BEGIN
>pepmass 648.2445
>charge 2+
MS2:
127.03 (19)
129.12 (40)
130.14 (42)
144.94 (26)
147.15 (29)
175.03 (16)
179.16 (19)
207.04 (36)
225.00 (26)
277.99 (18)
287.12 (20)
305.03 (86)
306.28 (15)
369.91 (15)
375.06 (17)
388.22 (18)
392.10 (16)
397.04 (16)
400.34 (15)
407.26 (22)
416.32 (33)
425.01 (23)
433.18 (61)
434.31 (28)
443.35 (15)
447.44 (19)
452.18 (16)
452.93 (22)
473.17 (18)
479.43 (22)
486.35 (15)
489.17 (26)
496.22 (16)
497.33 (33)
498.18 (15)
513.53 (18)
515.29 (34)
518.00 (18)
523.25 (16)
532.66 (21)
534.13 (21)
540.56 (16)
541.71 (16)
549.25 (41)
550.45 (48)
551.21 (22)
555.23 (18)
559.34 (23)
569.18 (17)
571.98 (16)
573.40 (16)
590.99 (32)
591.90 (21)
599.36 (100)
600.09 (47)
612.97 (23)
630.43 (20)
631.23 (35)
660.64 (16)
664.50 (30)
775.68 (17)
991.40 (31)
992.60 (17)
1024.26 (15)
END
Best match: HS[Phospho]PTEDDESAK
Estimated probability: 95%
Calculated mass: 1294.4715 Da
Matched intensity: 27%
Cleavages seen: 4 of 10
Source protein: Microtubule-associated protein 1B (Map1b, P14873)
Residues: 966-976
Organism: Mus musculus
Neutral mass: 1294.474 Da
Peak identities: 599.36 p-H3PO4++; 305.03 b2; 549.25 y5; 129.12 y1-H2O; 207.04 b2-H3PO4; 991.40 y9; 664.50 y6; 147.15 y1; 534.13 b5-H3PO4; 287.12 b2-H2O or y3-H2O; 496.22 y9++ or b8++

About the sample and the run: The biological material was derived from Mus musculus. The experiment used Orbitrap Fusion Lumos as its mass spectrometer. Fragments were measured at unit resolution, so match them within 0.5 m/z.